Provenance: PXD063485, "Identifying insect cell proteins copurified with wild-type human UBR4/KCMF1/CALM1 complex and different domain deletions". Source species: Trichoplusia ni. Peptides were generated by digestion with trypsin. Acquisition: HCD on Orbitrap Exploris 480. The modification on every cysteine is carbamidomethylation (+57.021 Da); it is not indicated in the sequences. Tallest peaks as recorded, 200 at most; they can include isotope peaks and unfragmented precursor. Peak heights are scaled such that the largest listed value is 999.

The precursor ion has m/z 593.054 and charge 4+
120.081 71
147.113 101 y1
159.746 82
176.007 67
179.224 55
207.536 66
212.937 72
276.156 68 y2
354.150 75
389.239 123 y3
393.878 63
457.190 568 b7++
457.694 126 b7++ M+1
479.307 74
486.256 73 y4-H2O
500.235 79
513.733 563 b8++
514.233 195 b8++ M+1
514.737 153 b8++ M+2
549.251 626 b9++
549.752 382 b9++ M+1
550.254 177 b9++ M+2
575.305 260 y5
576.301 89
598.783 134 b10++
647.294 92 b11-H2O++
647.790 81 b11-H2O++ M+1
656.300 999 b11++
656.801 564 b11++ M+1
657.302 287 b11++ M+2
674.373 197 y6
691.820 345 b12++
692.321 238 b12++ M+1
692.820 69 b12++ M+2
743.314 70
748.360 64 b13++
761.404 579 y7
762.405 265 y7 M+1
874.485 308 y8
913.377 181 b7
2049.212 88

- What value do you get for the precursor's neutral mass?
  Take the m/z, subtract 1.00728, multiply what remains by 4, and you get 2368.187 Da.

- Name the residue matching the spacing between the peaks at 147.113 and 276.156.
  The residue mass of glutamate (E) is 129.043, which matches the gap of 129.043.

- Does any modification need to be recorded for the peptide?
  No reportable modification.

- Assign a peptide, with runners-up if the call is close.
  CHRQMAEIAVDAILSVADLEK [99%]